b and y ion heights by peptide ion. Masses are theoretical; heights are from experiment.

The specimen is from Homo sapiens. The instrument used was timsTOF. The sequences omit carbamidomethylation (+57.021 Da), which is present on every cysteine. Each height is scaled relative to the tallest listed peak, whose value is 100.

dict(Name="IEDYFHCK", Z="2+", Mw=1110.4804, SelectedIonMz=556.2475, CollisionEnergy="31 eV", mass=[243.134, 307.143, 358.161, 444.202, 521.224, 591.271, 754.334, 805.352, 869.361, 998.404], abundance=[100, 86, 70, 36, 48, 70, 36, 28, 60, 86], assignment=["b_2", "y_2", "b_3", "y_3", "b_4", "y_4", "y_5", "b_6", "y_6", "y_7"])

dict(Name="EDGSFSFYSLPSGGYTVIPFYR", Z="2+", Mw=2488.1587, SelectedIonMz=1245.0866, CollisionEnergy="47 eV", mass=[338.182, 582.303, 623.231, 695.388, 770.299, 794.456, 895.504, 933.362, 1058.567, 1133.479, 1356.695, 1469.779, 1556.811, 1695.717], abundance=[44, 100, 56, 35, 35, 28, 26, 48, 41, 69, 42, 32, 30, 43], assignment=["y_2", "y_4", "b_6", "y_5", "b_7", "y_6", "y_7", "b_8", "y_8", "b_10", "y_12", "y_13", "y_14", "b_16"])

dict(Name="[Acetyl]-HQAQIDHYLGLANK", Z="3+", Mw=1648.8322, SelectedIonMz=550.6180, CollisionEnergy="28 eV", mass=[254.119, 261.156, 332.193, 436.704, 458.256, 502.298, 507.231, 518.236, 574.778, 615.382, 659.831, 671.859, 695.349, 735.342, 735.889, 778.446, 915.505, 1030.532], abundance=[31, 17, 26, 100, 39, 12, 19, 58, 27, 19, 26, 26, 22, 10, 35, 14, 13, 7], assignment=["b_4++", "y_2", "y_3", "b_7++", "y_8++", "y_5", "b_4", "b_8++", "b_9++", "y_6", "b_11++", "y_12++", "b_12++", "b_6", "y_13++", "y_7", "y_8", "y_9"])

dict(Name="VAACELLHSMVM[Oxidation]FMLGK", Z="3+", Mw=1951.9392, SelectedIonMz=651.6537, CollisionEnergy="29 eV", mass=[317.218, 491.245, 595.327, 598.785, 655.327, 679.817, 711.869, 742.363, 776.390, 841.431, 856.406, 891.924, 894.450, 927.443, 981.482], abundance=[40, 39, 22, 40, 26, 43, 34, 34, 16, 37, 45, 100, 14, 30, 18], assignment=["y_3", "b_9++", "y_5", "y_10++", "y_11++", "b_12++", "y_12++", "y_6", "y_13++", "y_7", "y_14++", "y_15++", "b_8", "y_16++", "b_9"])

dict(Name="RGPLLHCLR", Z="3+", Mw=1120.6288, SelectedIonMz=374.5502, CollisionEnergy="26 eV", mass=[293.150, 311.183, 424.267, 448.234, 474.266, 537.351, 585.293, 674.410, 698.377, 811.461, 908.513], abundance=[65, 32, 100, 54, 36, 37, 49, 39, 82, 35, 17], assignment=["y_4++", "b_3", "b_4", "y_3", "b_8++", "b_5", "y_4", "b_6", "y_5", "y_6", "y_7"])

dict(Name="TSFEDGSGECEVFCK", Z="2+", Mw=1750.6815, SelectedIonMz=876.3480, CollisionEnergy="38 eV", mass=[307.143, 336.155, 454.212, 465.198, 553.280, 580.225, 637.246, 682.323, 724.278, 781.300, 842.354, 910.342, 971.396, 1028.418, 1070.373, 1115.450, 1172.471, 1199.416, 1287.498, 1298.484, 1416.541, 1445.553, 1563.609], abundance=[81, 55, 69, 51, 29, 71, 48, 66, 77, 42, 62, 33, 52, 80, 67, 61, 87, 33, 53, 100, 34, 33, 75], assignment=["y_2", "b_3", "y_3", "b_4", "y_4", "b_5", "b_6", "y_5", "b_7", "b_8", "y_6", "b_9", "y_7", "y_8", "b_10", "y_9", "y_10", "b_11", "y_11", "b_12", "y_12", "b_13", "y_13"])

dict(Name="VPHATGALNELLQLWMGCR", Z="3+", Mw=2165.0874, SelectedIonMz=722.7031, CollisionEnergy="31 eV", mass=[334.187, 335.150, 392.171, 431.233, 475.720, 495.754, 523.212, 532.262, 552.296, 608.838, 634.331, 672.867, 709.291, 729.409, 747.415, 822.375, 861.458, 887.969, 950.434, 990.500, 1063.518, 1103.584, 1176.602, 1216.668, 1344.727], abundance=[44, 46, 68, 49, 43, 64, 27, 100, 86, 47, 33, 41, 57, 92, 53, 97, 23, 47, 58, 45, 25, 32, 18, 18, 18], assignment=["b_3", "y_2", "y_3", "b_9++", "y_7++", "b_10++", "y_4", "y_8++", "b_11++", "b_12++", "b_7", "b_13++", "y_5", "b_14++", "b_8", "y_6", "b_9", "b_16++", "y_7", "b_10", "y_8", "b_11", "y_9", "b_12", "b_13"])

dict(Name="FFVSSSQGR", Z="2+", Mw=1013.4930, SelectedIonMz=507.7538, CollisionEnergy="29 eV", mass=[232.140, 295.144, 360.199, 394.213, 447.231, 481.245, 534.263, 568.277, 621.295, 655.309, 720.363, 840.389, 867.432], abundance=[1, 18, 1, 4, 2, 2, 20, 1, 97, 1, 100, 1, 11], assignment=["y_2", "b_2", "y_3", "b_3", "y_4", "b_4", "y_5", "b_5", "y_6", "b_6", "y_7", "b_8", "y_8"])

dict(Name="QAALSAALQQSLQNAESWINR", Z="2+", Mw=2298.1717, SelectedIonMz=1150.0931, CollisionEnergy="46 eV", mass=[289.162, 384.224, 402.246, 542.293, 588.325, 613.330, 675.357, 726.414, 804.400, 854.473, 875.437, 982.532, 989.480, 1117.538, 1182.648, 1230.623, 1310.706, 1317.655, 1445.713, 1686.856], abundance=[100, 48, 71, 50, 64, 94, 70, 93, 40, 33, 48, 79, 28, 37, 31, 23, 38, 28, 59, 46], assignment=["y_2", "b_4", "y_3", "b_6", "y_4", "b_7", "y_5", "b_8", "y_6", "b_9", "y_7", "b_10", "y_8", "y_9", "b_12", "y_10", "b_13", "y_11", "y_12", "y_14"])

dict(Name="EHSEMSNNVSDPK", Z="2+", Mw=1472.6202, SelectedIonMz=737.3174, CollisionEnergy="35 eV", mass=[244.166, 267.109, 354.141, 359.193, 446.225, 483.183, 545.293, 614.224, 659.336, 701.256, 773.379, 815.299, 860.411, 929.342, 991.451, 1028.410, 1115.442, 1120.494, 1207.526, 1230.469], abundance=[57, 55, 31, 36, 40, 93, 16, 23, 24, 34, 38, 20, 100, 16, 26, 18, 61, 28, 70, 64], assignment=["y_2", "b_2", "b_3", "y_3", "y_4", "b_4", "y_5", "b_5", "y_6", "b_6", "y_7", "b_7", "y_8", "b_8", "y_9", "b_9", "b_10", "y_10", "y_11", "b_11"])